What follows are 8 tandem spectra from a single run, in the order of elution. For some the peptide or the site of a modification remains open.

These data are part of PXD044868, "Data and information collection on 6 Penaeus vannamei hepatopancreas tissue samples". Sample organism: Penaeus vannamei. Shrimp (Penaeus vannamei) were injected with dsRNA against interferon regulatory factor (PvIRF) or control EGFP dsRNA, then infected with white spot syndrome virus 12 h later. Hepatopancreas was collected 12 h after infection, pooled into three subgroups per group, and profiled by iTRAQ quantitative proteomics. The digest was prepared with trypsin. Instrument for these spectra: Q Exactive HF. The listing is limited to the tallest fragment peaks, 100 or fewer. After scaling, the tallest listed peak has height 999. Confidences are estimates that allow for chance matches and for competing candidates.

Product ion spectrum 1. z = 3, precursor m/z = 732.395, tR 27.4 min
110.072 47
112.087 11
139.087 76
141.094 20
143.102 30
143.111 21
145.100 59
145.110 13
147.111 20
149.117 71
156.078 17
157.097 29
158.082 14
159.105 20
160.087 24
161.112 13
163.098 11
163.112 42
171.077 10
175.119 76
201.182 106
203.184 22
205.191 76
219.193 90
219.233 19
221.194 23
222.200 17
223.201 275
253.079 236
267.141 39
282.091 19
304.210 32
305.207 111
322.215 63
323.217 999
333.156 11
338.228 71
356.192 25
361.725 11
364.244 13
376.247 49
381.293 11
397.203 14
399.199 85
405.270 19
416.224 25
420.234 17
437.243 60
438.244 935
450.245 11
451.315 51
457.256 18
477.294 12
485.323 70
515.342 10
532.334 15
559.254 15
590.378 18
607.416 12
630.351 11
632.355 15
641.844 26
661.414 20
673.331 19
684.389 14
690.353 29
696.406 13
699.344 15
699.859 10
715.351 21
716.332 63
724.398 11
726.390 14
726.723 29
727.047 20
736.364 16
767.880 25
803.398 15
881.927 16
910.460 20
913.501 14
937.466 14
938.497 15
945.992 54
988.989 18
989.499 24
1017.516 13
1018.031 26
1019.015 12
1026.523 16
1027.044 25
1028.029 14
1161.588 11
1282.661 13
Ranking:
#1 (+304.21)-ATLAHDAC(+57.02)LSEDRK(+304.21)	90%
PTMs: an iTRAQ 8-plex tag on the N-terminus, carbamidomethylation on C8 and an iTRAQ 8-plex tag on K14
Backbone bonds with an ion: 9 of 13
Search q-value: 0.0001
Observed mass: 2194.163 Da
Labelled peaks: 451.315 [y1] | 607.416 [y2] | 304.210 [y2++] | 361.725 [y3++] | 1282.661 [y8] | 641.844 [y8++] | 699.344 [y9++] | 767.880 [y10++] | 803.398 [y11++] | 910.460 [y13++] | 376.247 [b1] | 477.294 [b2] | 590.378 [b3] | 661.414 [b4] | 913.501 [b6] | 457.256 [b6++] | 690.353 [y9-H2O++] | 726.390 [parent-H2O+++] | 726.723 [parent-NH3+++] | 110.072 [imm(H)] | 112.087 [imm(R-NH3)]

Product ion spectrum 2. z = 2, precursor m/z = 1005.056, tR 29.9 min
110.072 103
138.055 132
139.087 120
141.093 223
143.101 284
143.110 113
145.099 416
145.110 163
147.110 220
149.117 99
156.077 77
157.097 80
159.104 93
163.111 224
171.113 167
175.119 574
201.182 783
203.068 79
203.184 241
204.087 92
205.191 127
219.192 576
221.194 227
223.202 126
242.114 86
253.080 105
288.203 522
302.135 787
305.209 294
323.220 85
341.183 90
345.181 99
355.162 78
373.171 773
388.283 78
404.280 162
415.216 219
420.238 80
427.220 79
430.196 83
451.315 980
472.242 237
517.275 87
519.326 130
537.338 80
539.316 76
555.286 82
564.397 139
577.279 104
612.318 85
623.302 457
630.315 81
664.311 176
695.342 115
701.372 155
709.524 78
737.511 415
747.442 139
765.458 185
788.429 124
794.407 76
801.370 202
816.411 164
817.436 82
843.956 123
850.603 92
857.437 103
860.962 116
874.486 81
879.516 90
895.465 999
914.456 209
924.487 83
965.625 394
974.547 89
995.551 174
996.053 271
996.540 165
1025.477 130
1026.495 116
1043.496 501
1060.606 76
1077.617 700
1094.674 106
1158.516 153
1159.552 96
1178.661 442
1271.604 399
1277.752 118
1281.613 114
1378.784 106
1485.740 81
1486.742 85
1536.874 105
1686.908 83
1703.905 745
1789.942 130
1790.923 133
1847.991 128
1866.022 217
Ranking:
#1 (+304.21)-K(+304.21)LDELHSC(+57.02)EIR selected as M+1	99%
PTMs: an iTRAQ 8-plex tag on the N-terminus, an iTRAQ 8-plex tag on K1 and carbamidomethylation on C8
Backbone bonds with an ion: 9 of 10
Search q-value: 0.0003
Observed mass: 2008.097 Da (M+1 peak)
Labelled peaks: 175.119 [y1] | 288.203 [y2] | 577.279 [y4] | 664.311 [y5] | 801.370 [y6] | 914.456 [y7] | 1043.496 [y8] | 1158.516 [y9] | 1271.604 [y10] | 737.511 [b1] | 850.603 [b2] | 965.625 [b3] | 1094.674 [b4] | 860.962 [b9++] | 1025.477 [y8-H2O] | 1703.905 [b9-NH3] | 709.524 [a1] | 995.551 [parent-H2O++] | 996.053 [parent-NH3++] | 110.072 [imm(H)]

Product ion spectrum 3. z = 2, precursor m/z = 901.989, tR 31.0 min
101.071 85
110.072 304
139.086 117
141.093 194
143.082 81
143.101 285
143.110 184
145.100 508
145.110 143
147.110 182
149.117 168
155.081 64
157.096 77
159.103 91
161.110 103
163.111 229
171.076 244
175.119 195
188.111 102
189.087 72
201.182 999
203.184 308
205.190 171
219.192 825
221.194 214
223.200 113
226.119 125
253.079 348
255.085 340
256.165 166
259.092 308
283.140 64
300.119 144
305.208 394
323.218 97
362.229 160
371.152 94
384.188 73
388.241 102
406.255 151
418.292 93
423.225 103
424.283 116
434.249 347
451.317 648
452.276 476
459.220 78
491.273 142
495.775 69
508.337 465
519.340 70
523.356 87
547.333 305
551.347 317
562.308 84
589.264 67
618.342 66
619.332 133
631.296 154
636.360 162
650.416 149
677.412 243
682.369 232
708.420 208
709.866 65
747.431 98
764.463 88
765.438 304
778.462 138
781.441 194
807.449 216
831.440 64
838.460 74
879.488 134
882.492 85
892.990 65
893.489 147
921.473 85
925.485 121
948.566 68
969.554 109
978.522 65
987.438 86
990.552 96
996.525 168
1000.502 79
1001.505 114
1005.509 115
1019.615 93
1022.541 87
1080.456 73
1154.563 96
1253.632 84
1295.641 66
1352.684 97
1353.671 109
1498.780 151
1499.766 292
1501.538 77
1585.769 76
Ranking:
#1 (+304.21)-TFEVTNPSN(+0.98)GK(+304.21)	98%
PTMs: an iTRAQ 8-plex tag on the N-terminus, deamidation on N9 and an iTRAQ 8-plex tag on K11
Backbone bonds with an ion: 7 of 10
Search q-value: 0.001
Observed mass: 1801.963 Da
Labelled peaks: 451.317 [y1] | 508.337 [y2] | 807.449 [y5] | 1022.541 [y7] | 406.255 [b1] | 682.369 [b3] | 781.441 [b4] | 882.492 [b5] | 996.525 [b6] | 1295.641 [b9] | 1005.509 [y7-NH3] | 978.522 [b6-H2O] | 892.990 [parent-H2O++]

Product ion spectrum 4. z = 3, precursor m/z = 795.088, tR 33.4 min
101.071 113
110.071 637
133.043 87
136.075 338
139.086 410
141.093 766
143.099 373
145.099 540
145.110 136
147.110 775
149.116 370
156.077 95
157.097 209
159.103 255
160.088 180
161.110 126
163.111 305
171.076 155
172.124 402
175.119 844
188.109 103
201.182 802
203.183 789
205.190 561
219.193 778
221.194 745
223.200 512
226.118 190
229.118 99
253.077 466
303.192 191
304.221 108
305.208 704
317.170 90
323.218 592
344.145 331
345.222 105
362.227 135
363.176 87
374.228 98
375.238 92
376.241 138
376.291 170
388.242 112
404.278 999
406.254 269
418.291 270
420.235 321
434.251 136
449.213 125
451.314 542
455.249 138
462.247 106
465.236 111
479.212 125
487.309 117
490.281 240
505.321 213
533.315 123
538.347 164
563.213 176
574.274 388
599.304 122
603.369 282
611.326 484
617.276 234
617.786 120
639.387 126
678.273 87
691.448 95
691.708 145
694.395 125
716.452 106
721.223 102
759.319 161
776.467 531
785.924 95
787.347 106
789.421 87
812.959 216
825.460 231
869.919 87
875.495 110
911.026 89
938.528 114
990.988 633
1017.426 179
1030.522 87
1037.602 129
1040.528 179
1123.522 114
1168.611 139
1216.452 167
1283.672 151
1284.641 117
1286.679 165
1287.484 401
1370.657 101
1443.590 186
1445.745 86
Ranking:
#1 IDDYQPQHVHIVIGETSK(+304.21)	85%
PTMs: an iTRAQ 8-plex tag on K18
Backbone bonds with an ion: 9 of 17
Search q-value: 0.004
Observed mass: 2382.242 Da
Labelled peaks: 451.314 [y1] | 538.347 [y2] | 639.387 [y3] | 825.460 [y5] | 938.528 [y6] | 1037.602 [y7] | 229.118 [b2] | 344.145 [b3] | 617.276 [b10++] | 1445.745 [b12] | 789.421 [parent-NH3+++] | 101.071 [imm(Q)] | 110.071 [imm(H)] | 136.075 [imm(Y)] | 305.208 [intact tag]

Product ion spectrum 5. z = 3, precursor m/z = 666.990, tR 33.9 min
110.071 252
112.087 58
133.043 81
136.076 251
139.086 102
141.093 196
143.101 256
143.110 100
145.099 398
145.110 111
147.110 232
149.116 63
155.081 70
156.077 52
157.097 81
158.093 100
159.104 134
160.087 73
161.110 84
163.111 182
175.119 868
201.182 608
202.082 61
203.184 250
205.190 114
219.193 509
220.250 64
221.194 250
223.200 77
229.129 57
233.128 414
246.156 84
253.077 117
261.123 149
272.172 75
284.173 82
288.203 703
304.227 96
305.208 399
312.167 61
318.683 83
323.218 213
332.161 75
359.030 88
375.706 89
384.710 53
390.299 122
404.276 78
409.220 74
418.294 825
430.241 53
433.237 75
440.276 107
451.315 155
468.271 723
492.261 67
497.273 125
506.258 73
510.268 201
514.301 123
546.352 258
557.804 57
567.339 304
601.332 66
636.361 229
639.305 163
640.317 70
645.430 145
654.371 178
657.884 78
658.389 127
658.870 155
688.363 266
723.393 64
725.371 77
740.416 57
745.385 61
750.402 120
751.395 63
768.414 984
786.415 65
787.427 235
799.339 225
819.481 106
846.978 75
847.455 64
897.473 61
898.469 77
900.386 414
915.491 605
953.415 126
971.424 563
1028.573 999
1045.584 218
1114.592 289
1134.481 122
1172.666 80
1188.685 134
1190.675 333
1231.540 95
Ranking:
#1 (+304.21)-YVSNPYASC(+71.04)ETYAR	75%
Observed mass: 1997.948 Da
Labelled peaks: 175.119 [y1] | 246.156 [y2] | 409.220 [y3] | 510.268 [y4] | 639.305 [y5] | 900.386 [y7] | 971.424 [y8] | 1134.481 [y9] | 1231.540 [y10] | 468.271 [b1] | 567.339 [b2] | 654.371 [b3] | 768.414 [b4] | 158.093 [y1-NH3] | 229.129 [y2-NH3] | 492.261 [y4-H2O] | 953.415 [y8-H2O] | 636.361 [b3-H2O] | 750.402 [b4-H2O] | 751.395 [b4-NH3] | 847.455 [b5-H2O] | 440.276 [a1] | 332.161 [int. PYA] | 112.087 [imm(R-NH3)] | 136.076 [imm(Y)]

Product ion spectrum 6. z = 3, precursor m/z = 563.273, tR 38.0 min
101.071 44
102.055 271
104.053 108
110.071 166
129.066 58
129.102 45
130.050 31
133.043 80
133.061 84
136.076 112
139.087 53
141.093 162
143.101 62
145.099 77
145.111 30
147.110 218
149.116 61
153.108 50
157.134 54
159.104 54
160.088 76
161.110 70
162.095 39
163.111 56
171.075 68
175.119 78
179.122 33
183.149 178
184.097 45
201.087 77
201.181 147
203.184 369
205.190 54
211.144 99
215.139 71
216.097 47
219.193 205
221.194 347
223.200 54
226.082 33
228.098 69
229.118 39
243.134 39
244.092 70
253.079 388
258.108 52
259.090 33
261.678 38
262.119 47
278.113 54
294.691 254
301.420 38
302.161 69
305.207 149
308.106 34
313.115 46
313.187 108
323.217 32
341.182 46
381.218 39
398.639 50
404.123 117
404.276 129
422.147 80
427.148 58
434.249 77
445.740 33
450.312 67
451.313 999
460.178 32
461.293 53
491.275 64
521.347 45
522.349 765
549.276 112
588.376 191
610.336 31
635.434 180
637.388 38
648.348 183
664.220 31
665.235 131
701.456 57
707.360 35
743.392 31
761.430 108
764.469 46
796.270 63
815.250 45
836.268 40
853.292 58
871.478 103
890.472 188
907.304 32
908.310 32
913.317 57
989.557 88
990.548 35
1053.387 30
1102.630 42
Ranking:
#1 NEC(+57.02)FNMGAELAK(+304.21)	99%
PTMs: carbamidomethylation on C3 and an iTRAQ 8-plex tag on K12
Backbone bonds with an ion: 9 of 11
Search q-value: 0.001
Observed mass: 1686.797 Da
Labelled peaks: 451.313 [y1] | 522.349 [y2] | 261.678 [y2++] | 635.434 [y3] | 764.469 [y4] | 244.092 [b2] | 404.123 [b3] | 665.235 [b5] | 796.270 [b6] | 853.292 [b7] | 1053.387 [b9] | 226.082 [b2-H2O] | 836.268 [b7-NH3] | 907.304 [b8-NH3] | 216.097 [a2] | 258.108 [int. GAE] | 422.147 [int. C(+57.02)FN] | 102.055 [imm(E)] | 104.053 [imm(M)] | 133.043 [imm(C(cam))] | 908.310 [b8-NH3 M+1]

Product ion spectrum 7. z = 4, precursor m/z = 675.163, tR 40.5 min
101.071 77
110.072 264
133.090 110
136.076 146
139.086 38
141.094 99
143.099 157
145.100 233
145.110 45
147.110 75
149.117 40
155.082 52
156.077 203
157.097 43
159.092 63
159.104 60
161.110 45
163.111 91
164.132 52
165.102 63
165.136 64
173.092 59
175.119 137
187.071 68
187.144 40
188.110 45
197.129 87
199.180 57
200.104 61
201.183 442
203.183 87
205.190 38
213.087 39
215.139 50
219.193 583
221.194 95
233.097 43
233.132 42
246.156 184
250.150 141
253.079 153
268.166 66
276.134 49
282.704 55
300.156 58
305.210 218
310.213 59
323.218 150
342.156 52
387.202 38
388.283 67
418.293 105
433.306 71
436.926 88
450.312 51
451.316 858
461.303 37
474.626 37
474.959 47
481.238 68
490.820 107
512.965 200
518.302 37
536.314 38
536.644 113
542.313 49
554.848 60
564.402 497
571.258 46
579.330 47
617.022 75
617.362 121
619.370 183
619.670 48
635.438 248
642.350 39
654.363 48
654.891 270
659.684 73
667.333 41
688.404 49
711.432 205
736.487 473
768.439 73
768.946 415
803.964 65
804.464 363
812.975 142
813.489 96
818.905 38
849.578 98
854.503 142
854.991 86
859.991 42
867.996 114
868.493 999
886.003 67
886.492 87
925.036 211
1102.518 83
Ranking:
#1 (+304.21)-KK(+304.21)DQEALDAQLITAIK(+304.21)	75%
#2 K(+304.21)K(+304.21)DQEALDAQLITAIK(+304.21)	20%
These differ only in where the modification sits.
Observed mass: 2696.623 Da
Labelled peaks (best match): 451.316 [y1] | 564.402 [y2] | 282.704 [y2++] | 635.438 [y3] | 736.487 [y4] | 849.578 [y5] | 433.306 [b1] | 490.820 [b3++] | 554.848 [b4++] | 619.370 [b5++] | 654.891 [b6++] | 436.926 [b6+++] | 711.432 [b7++] | 474.626 [b7+++] | 768.946 [b8++] | 512.965 [b8+++] | 804.464 [b9++] | 536.644 [b9+++] | 868.493 [b10++] | 579.330 [b10+++] | 925.036 [b11++] | 617.022 [b11+++] | 688.404 [b13+++] | 155.082 [int. TA-H2O] | 173.092 [int. TA] | 187.071 [int. DA] | 187.144 [int. IT-CO] | 197.129 [int. IT-H2O] | 200.104 [int. AQ] | 215.139 [int. IT] | 300.156 [int. ALD] | 101.071 [imm(Q)] | 305.210 [intact tag] | 474.959 [b7+++ M+1] | 617.362 [b11+++ M+1]

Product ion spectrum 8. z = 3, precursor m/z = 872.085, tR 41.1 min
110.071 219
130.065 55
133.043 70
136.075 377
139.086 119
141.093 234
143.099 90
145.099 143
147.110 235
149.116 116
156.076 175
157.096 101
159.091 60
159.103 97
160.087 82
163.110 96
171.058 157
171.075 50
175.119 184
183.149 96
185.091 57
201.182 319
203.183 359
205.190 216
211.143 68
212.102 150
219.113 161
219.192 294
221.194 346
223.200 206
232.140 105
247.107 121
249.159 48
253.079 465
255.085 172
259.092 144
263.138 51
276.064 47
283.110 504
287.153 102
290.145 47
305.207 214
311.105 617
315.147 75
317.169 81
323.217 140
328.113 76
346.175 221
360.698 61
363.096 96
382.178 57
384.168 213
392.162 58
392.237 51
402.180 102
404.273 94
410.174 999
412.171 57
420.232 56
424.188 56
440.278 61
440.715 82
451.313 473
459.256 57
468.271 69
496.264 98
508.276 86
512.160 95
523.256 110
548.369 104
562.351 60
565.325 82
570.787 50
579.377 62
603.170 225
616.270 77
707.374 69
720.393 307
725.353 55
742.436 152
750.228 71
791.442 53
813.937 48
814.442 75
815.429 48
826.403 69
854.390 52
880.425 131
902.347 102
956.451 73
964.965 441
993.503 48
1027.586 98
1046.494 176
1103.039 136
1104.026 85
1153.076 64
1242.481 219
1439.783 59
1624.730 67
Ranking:
#1 M(+15.99)YVLYPSSEDRDDWVYQK(+304.21)	99%
PTMs: oxidation on M1 and an iTRAQ 8-plex tag on K18
Backbone bonds with an ion: 9 of 17
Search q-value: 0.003
Observed mass: 2613.233 Da
Labelled peaks: 451.313 [y1] | 579.377 [y2] | 742.436 [y3] | 1027.586 [y5] | 707.374 [y8++] | 964.965 [y13++] | 1046.494 [y14++] | 1103.039 [y15++] | 311.105 [b2] | 410.174 [b3] | 523.256 [b4] | 562.351 [y2-NH3] | 956.451 [y13-NH3++] | 247.107 [b2-CH4SO] | 346.175 [b3-CH4SO] | 392.162 [b3-H2O] | 459.256 [b4-CH4SO] | 283.110 [a2] | 382.178 [a3] | 136.075 [imm(Y)] | 159.091 [imm(W)]